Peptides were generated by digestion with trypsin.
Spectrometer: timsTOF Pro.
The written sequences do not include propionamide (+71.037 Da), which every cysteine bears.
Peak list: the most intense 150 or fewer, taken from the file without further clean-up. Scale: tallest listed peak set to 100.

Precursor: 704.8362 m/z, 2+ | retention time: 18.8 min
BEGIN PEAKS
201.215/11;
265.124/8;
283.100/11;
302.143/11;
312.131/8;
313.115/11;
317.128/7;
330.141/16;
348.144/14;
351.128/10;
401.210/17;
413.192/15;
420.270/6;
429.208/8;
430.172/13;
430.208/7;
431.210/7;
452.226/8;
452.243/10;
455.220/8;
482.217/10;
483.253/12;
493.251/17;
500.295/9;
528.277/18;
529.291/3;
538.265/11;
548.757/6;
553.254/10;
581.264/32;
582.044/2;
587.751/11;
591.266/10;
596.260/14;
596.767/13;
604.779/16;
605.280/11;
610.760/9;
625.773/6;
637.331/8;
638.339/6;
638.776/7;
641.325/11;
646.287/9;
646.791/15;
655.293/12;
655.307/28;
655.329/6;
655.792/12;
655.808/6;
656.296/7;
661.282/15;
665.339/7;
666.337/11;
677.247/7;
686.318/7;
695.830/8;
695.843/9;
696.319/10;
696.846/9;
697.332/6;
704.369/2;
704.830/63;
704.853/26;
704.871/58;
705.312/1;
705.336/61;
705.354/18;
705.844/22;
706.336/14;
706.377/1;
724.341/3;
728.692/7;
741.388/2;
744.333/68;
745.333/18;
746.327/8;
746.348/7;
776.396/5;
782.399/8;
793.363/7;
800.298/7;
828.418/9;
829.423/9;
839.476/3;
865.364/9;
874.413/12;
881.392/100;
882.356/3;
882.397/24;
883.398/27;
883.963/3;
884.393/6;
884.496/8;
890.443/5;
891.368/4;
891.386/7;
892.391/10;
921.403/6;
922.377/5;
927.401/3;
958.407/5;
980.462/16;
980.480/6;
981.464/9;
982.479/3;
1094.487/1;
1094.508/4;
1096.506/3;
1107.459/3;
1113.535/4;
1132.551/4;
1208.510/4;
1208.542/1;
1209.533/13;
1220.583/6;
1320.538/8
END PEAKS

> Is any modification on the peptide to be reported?
No modifications to list.

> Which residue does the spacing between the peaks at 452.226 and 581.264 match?
A gap of 129.038 fits glutamate (E), residue mass 129.043.

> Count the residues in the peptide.
It contains 11 residues.

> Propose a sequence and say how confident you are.
  VTNNVHYENYR (0.99)

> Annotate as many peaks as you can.
int(TNN-18) 312.13
int(TNN) 330.14
b4 429.21
int(HYE) 430.17
y3 452.23
y7-17(2+) 482.22
b5 528.28
y4 581.26
y9-17(2+) 596.26
y9-17(2+) isotope 596.77
y9(2+) 604.78
y9(2+) isotope 605.28
y10-18(2+) 646.29
y10-17(2+) 646.79
y10(2+) 655.29
y10(2+) isotope 655.79
y10(2+) 2nd isotope 656.30
b6 665.34
precursor-18(2+) 695.83
precursor-17(2+) 696.32
precursor(2+) 704.83
y5 744.33
y5 isotope 745.33
y6 881.39
y6 isotope 882.40
y6 2nd isotope 883.40
y6 3rd isotope 884.39
y7 980.46
y7 isotope 981.46
y8 1094.51
y9 1208.54

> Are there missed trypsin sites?
Count: 0.

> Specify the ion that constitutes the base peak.
Ion y6 is the peak at m/z 881.392: the last 6 residues (HYENYR), charge 1+.

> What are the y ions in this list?
y3, y4, y5, y6, y7, y8, y9 and y10.

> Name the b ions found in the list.
b4, b5 and b6.